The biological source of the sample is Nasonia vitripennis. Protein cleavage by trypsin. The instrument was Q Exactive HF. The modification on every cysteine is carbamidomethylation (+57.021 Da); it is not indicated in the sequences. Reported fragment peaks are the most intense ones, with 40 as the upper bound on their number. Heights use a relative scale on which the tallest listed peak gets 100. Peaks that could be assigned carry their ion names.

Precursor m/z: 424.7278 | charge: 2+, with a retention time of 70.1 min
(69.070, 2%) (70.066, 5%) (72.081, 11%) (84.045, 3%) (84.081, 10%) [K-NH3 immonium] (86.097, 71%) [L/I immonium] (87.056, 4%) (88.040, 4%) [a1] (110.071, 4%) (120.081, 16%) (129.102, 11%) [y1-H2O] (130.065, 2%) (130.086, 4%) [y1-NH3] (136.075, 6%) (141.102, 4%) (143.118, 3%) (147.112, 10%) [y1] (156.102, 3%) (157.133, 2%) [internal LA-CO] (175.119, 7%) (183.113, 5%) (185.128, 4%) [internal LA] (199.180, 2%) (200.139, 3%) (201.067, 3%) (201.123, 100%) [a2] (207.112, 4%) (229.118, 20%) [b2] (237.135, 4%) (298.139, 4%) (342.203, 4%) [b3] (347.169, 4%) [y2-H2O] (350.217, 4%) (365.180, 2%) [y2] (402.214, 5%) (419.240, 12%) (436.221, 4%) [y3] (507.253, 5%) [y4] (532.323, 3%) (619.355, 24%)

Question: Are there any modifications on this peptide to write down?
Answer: Yes. On the peptide: dioxidation on W6.

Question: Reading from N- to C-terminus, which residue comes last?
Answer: That is lysine (K).

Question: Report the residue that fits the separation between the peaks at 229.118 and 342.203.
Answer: Here the gap is 113.085, a match for leucine or isoleucine (L/I) with its residue mass of 113.084.

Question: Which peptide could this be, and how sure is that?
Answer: DLLAAW(diox)K (probable)

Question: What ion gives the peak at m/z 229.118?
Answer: That's b2 at m/z 229.118, in other words the first 2 residues (DL), charge 1+.